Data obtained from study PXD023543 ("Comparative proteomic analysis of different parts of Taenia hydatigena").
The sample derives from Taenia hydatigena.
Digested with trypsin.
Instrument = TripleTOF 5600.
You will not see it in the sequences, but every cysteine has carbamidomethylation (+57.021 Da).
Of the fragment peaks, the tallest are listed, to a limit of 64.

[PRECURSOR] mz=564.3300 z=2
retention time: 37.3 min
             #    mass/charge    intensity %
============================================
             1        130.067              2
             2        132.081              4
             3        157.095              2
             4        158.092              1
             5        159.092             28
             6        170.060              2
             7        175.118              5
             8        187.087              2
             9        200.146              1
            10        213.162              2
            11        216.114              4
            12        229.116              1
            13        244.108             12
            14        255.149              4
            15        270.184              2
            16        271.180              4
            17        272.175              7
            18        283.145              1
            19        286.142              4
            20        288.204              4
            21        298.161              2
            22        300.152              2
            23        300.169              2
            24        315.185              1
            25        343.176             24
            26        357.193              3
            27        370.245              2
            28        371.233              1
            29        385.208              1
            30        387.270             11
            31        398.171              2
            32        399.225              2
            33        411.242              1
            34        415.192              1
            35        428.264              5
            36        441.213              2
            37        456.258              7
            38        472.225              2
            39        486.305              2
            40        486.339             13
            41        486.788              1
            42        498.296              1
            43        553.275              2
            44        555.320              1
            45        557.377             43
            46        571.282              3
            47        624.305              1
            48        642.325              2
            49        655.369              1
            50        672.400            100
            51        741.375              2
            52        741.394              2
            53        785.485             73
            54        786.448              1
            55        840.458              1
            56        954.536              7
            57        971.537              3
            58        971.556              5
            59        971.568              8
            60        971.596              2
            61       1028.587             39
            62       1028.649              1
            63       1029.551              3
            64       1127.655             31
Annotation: y1 +R 175.118 | y2 +L 288.204 | y3 +V 387.270 | y4 +V 486.339 | y5 +A 557.377 | y6 +D 672.400 | y7 +L 785.485 | y8 +W 971.568 | y9 +G 1028.587 | b2 +VG 157.095 | b3 +W 343.176 | b4 +L 456.258 | b5 +D 571.282 | b6 +A 642.325 | b7 +V 741.394 | b8 +V 840.458 | y1-NH3 158.092 | y2-NH3 271.180 | y3-NH3 370.245 | y6-NH3 655.369 | y8-NH3 954.536 | b5-H2O 553.275 | b6-H2O 624.305 | a3 315.185 | a4 428.264 | parent-H2O²⁺ 555.320 | parent 1127.655 | int(GW-CO) 216.114 | int(LD) 229.116 | int(GW) 244.108 | int(WL-CO) 272.175 | int(LDA) 300.152 | int(WL) 300.169 | int(GWL) 357.193 | int(DAVV) 385.208 | int(LDAV) 399.225 | imm(W) 159.092
Hits:
#1 VGWLDAVVLR - 0.99
Modified residues: none
Chemical formula: C53H86N14O13
Precursor error: -3.9 ppm
Intensity explained: 89%
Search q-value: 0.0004
Measured neutral mass: 1126.645 Da
Order not fixed by the main ion series: none